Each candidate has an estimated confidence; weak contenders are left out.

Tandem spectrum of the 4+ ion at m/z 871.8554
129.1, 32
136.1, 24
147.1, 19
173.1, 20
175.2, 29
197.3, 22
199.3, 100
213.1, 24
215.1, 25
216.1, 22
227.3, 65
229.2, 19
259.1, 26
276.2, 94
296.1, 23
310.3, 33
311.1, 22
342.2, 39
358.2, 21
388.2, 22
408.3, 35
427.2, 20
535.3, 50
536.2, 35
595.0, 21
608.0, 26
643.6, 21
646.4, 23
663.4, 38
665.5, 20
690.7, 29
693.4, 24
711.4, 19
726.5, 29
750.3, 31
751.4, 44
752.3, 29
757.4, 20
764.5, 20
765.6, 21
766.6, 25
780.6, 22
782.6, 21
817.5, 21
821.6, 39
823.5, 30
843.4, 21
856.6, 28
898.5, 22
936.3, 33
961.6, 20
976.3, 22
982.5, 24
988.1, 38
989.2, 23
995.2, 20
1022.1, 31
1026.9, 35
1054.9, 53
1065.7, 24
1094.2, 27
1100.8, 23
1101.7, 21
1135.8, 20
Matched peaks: 175.2 (y(1) +R), 276.2 (y(2) +T), 535.3 (y(5) +GSD), 663.4 (y(6) +Q), 750.3 (y(7) +S), 936.3 (y(9) +DA), 227.3 (b(2) +LL), 782.6 (b(7)), 310.3 (b(3)-H2O), 764.5 (b(7)-H2O), 199.3 (a(2))
Match: LLTPDEIKQS[Phospho]PDEFC[Carbamidomethyl]HS[Phospho]DFEDASQGSDTR (0.40); LLT[Phospho]PDEIKQS[Phospho]PDEFC[Carbamidomethyl]HSDFEDASQGSDTR (0.40); LLT[Phospho]PDEIKQSPDEFC[Carbamidomethyl]HS[Phospho]DFEDASQGSDTR (0.05)
Too few site-determining ions to place the modification firmly.
Protein match: BTB/POZ domain-containing protein KCTD16 (KCTD16, Q68DU8); Protein positions: 121-149; Taxon: Homo sapiens

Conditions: The sample under study is from Homo sapiens. Recorded for this sample: material: fresh frozen brain tissue; clinical group: normal brain. Acquired on Orbitrap Fusion Lumos. Fragment tolerance: 0.5 m/z.